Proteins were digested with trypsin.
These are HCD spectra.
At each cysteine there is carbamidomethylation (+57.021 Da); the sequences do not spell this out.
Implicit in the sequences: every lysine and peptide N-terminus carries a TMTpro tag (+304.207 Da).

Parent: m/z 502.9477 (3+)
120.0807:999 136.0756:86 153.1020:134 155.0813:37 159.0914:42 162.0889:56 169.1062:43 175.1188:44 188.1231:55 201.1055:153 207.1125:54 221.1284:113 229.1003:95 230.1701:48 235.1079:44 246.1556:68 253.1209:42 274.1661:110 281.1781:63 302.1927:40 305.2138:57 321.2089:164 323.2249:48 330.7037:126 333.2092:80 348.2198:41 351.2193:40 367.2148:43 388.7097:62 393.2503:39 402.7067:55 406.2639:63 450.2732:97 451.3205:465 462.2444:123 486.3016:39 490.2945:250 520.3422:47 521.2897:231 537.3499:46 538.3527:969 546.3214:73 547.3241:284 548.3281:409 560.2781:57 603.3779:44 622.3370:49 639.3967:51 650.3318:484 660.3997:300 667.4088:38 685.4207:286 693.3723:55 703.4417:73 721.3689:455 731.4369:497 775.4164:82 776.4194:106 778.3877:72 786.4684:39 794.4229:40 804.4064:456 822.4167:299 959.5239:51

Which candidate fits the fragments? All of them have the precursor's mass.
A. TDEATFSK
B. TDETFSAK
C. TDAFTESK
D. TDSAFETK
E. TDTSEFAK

Answer: A
The b and y ion matches total 9 for A, 4 for B, 4 for C, 3 for D and 4 for E.

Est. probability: 99%
Ions assigned: 120.08 [imm(F)]; 538.35 [y2+]; 650.33 [b3+]; 451.32 [y1+]; 804.41 [b5-H2O+]; 721.37 [b4+]; 822.42 [b5+]; 685.42 [y3+]; 521.29 [b2+]; 406.26 [b1+]; 305.21 [tag ion]; 693.37 [a4+]; 207.11 [FS-CO internal]; 622.34 [a3+]; 520.34 [y2-H2O+]; 235.11 [FS internal]; 794.42 [a5+]; 786.47 [y4+]; 667.41 [y3-H2O+]